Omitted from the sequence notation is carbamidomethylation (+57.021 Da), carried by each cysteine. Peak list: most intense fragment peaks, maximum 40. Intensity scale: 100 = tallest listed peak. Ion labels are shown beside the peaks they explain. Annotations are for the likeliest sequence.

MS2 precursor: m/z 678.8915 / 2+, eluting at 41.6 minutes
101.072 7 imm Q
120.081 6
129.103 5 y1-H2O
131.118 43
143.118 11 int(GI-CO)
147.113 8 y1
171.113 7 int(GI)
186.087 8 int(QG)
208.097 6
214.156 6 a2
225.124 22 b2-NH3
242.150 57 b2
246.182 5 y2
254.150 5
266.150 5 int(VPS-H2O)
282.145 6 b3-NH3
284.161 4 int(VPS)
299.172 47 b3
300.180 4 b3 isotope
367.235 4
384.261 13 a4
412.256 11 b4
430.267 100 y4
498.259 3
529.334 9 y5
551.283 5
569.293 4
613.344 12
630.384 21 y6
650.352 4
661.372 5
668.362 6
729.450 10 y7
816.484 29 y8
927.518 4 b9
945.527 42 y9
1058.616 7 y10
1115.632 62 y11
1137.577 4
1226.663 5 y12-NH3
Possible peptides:
- LQGIESVTVPSVK [99%]
Modifications: none
Calculated mass: 1355.7660 Da
Backbone bonds with an ion: 10 of 12
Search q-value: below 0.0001
Source protein: Acryloyl-CoA reductase (GPY51_21870, A0A6L9JRD8)
Location: 263-275
Observed mass: 1355.768 Da
Order not shown by the fragments: L1-Q2, P10-S11

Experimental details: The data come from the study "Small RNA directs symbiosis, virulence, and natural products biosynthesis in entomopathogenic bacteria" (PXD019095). The sample originates from Photorhabdus laumondii. The digesting enzyme was trypsin. Instrument: Q Exactive.